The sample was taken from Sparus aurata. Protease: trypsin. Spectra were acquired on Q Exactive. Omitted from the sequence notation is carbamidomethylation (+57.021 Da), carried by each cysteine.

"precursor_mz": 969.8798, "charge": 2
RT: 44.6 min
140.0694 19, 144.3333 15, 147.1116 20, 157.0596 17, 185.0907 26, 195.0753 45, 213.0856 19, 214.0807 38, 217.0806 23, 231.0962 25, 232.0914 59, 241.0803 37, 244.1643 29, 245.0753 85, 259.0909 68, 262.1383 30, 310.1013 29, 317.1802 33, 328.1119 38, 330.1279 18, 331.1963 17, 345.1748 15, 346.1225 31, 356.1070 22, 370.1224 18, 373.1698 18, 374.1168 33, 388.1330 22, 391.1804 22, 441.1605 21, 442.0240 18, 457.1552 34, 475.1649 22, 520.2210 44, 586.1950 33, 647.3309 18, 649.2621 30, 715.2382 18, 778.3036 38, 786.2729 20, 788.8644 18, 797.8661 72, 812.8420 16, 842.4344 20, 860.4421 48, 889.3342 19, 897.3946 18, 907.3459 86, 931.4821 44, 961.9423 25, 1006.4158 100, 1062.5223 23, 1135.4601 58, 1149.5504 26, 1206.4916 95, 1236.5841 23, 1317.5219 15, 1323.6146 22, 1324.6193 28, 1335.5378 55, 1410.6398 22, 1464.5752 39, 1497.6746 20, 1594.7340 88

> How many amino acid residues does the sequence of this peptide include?
Residues: 16.

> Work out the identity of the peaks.
147.1116	y1
262.1383	y2
391.1804	y3
520.2210	y4
649.2621	y5
778.3036	y6
907.3459	y7
1006.4158	y8
1135.4601	y9
1206.4916	y10
1335.5378	y11
1464.5752	y12
231.0962	b2
346.1225	b3
475.1649	b4
373.1698	y3-18
889.3342	y7-18
1317.5219	y11-18
213.0856	b2-18
328.1119	b3-18
457.1552	b4-18
586.1950	b5-18
715.2382	b6-18
786.2729	b7-18
217.0806	int TD
241.0803	int EE-18
245.0753	int DE
259.0909	int EE
330.1279	int EEA
356.1070	int DEE-18
370.1224	int EEE-18
374.1168	int DEE
388.1330	int EEE

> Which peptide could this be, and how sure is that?
ETDEEEAEVEEEEEDK
Confidence in the match: very strong, 99%